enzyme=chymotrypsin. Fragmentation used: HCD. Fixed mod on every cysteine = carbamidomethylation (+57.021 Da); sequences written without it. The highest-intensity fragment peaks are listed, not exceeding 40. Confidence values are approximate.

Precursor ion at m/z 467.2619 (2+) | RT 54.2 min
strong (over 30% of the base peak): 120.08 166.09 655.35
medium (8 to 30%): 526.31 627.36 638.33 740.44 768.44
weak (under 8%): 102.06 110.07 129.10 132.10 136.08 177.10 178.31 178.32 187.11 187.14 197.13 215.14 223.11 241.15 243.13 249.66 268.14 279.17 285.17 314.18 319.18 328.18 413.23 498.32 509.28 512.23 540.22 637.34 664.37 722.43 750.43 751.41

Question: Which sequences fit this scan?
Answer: QRAGIEIF
Estimated confidence: 99%
Could also be: none close

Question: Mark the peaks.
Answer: 102.06 immonium E, 120.08 immonium F, 166.09 y1, 215.14 IE-CO internal, 243.13 IE internal, 268.14 b2-NH3, 279.17 y2, 285.17 b2, 319.18 b6-H2O(2+), 328.18 b6(2+), 413.23 b4, 498.32 a5, 509.28 b5-NH3, 526.31 b5, 627.36 a6, 637.34 b6-H2O, 638.33 b6-NH3, 655.35 b6, 740.44 a7, 750.43 b7-H2O, 751.41 b7-NH3, 768.44 b7

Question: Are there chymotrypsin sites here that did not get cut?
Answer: No, none.